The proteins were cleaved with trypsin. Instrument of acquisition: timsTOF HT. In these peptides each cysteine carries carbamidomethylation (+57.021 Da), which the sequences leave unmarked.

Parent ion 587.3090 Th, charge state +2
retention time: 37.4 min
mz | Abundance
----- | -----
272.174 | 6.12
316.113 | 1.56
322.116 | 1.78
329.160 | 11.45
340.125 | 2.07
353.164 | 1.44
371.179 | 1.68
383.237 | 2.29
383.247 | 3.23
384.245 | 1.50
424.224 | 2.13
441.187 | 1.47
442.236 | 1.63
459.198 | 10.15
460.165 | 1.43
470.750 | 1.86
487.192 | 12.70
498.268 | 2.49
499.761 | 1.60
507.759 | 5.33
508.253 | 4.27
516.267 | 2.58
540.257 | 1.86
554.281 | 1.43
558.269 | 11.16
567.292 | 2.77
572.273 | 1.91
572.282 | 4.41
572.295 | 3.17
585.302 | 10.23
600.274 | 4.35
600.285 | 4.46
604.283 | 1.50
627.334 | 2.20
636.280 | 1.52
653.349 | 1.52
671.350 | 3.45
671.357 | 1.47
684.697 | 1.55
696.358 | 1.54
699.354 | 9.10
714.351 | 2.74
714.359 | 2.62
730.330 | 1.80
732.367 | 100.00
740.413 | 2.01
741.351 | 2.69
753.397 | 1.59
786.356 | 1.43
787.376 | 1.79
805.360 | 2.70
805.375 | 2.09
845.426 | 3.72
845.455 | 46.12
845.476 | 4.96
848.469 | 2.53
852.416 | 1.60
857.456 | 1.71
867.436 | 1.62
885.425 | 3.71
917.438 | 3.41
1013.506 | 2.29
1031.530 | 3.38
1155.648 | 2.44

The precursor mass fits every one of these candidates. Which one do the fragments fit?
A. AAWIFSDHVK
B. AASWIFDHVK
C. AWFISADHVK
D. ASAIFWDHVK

Option A, AAWIFSDHVK.

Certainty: secure
Assigned peaks: 383.237 (y3); 498.268 (y4); 585.302 (y5); 732.367 (y6); 845.455 (y7); 1031.530 (y8); 516.267 (y8(2+)); 329.160 (b3); 567.292 (y5-H2O); 714.359 (y6-H2O); 1013.506 (y8-H2O); 507.759 (y8-NH3(2+)); 322.116 (internal SDH-H2O); 340.125 (internal SDH); 487.192 (internal FSDH)